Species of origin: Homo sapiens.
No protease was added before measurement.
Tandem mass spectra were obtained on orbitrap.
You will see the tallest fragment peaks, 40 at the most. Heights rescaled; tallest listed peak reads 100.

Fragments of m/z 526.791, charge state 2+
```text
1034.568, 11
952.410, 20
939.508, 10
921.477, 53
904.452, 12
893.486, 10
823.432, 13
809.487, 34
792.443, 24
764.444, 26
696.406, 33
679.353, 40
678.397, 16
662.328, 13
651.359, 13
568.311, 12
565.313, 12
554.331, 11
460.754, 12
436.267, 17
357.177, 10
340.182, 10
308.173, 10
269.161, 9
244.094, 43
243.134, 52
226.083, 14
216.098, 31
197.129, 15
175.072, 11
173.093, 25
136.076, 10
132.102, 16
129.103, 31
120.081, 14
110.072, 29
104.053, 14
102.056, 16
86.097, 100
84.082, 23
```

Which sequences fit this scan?
NEIKGHLEI [99%]

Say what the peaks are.
132.102	y1
568.311	y5
696.406	y6
809.487	y7
244.094	b2
357.177	b3
679.353	b6
340.182	b6²⁺
792.443	b7
921.477	b8
243.134	y2-H2O
678.397	y6-H2O
226.083	b2-H2O
662.328	b6-NH3
904.452	b8-NH3
216.098	a2
651.359	a6
764.444	a7
893.486	a8
308.173	internal GHL
436.267	internal IKGH
84.082	imm. K-NH3
86.097	imm. L/I
102.056	imm. E
110.072	imm. H

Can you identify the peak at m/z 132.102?
Ion: y1. m/z: 132.102. Corresponds to the last residue (I), charge 1+.

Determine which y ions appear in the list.
y1, y5, y6 and y7.

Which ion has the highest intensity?
At m/z 86.097 the ion is imm. L/I, which denotes the immonium ion of leucine or isoleucine.